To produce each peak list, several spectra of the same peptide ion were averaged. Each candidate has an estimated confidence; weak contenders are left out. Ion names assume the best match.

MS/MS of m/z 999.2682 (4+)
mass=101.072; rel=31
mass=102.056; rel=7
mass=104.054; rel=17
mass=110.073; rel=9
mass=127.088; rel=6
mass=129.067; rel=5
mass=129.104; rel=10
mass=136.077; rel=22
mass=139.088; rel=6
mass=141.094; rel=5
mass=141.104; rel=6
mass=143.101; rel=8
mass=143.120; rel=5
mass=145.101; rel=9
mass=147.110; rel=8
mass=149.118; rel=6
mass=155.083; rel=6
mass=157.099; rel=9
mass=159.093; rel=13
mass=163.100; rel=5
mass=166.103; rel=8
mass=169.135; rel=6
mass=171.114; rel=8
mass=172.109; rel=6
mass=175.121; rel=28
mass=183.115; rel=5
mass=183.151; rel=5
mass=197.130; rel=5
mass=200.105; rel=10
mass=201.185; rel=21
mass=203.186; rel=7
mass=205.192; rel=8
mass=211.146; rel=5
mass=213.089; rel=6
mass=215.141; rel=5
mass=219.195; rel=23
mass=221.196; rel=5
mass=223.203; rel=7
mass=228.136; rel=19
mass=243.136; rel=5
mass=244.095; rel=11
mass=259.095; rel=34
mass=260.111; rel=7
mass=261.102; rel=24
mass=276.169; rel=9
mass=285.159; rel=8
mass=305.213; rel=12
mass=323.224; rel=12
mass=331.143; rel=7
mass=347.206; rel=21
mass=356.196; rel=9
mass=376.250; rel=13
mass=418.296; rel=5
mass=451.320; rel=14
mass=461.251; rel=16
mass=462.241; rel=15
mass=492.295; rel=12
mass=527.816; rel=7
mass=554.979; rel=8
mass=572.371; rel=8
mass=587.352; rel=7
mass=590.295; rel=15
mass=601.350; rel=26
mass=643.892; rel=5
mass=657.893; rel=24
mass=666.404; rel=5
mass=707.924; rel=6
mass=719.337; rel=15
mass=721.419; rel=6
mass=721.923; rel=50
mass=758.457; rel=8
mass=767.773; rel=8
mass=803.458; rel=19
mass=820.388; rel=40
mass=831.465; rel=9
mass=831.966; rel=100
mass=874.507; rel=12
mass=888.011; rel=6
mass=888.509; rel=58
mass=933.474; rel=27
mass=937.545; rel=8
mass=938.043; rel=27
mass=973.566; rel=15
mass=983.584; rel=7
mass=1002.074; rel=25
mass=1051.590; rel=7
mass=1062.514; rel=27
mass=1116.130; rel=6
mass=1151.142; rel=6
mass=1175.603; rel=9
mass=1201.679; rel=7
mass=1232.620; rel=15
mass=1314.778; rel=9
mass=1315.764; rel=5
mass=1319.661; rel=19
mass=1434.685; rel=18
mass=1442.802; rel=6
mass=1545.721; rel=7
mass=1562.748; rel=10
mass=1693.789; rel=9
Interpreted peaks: 175.121 is y1, 276.169 is y2, 347.206 is y3, 461.251 is y4, 590.295 is y5, 719.337 is y6, 820.388 is y7, 933.474 is y8, 1062.514 is y9, 1175.603 is y10, 1232.620 is y11, 1319.661 is y12, 1434.685 is y13, 1562.748 is y14, 1693.789 is y15, 983.584 is b3, 492.295 is b3^2+, 527.816 is b4^2+, 1201.679 is b5, 601.350 is b5^2+, 1314.778 is b6, 657.893 is b6^2+, 721.923 is b7^2+, 803.458 is b8^2+, 831.966 is b9^2+, 888.509 is b10^2+, 938.043 is b11^2+, 973.566 is b12^2+, 1002.074 is b13^2+, 1051.590 is b14^2+, 1151.142 is b16^2+, 1545.721 is y14-NH3, 129.067 is AG internal, 129.104 is GV-CO internal, 143.120 is GI-CO internal, 157.099 is GV internal, 171.114 is GI internal, 172.109 is QA-CO internal, 197.130 is IT-H2O internal, 200.105 is QA internal, 215.141 is IT internal, 228.136 is VQ internal, 243.136 is LE internal, 244.095 is QD internal, 259.095 is EE internal, 260.111 is MQ internal, 285.159 is GVQ internal, 331.143 is QAM internal, 356.196 is AGVQ internal, 462.241 is IQYG internal, 101.072 is imm Q, 102.056 is imm E, 104.054 is imm M, 136.077 is imm Y, 305.213 is cleaved tag, 1315.764 is b6 M+1
Peptide candidates: {"[iTRAQ8plex]-K[iTRAQ8plex]MDAFIQYGIVAGVQAMQDSGLEITEENATR": 0.99}
Modified residues: an iTRAQ 8-plex tag on the N-terminus and an iTRAQ 8-plex tag on K1
Backbone bonds with an ion: 27 of 30
Source protein: 3-oxoacyl-[acyl-carrier-protein] synthase 2 (fabF, P0AAI5)
Residues whose order the peaks leave open: K1-D3, Q15-A16

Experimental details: This sample is of Escherichia coli origin. MS/MS fragmentation: HCD.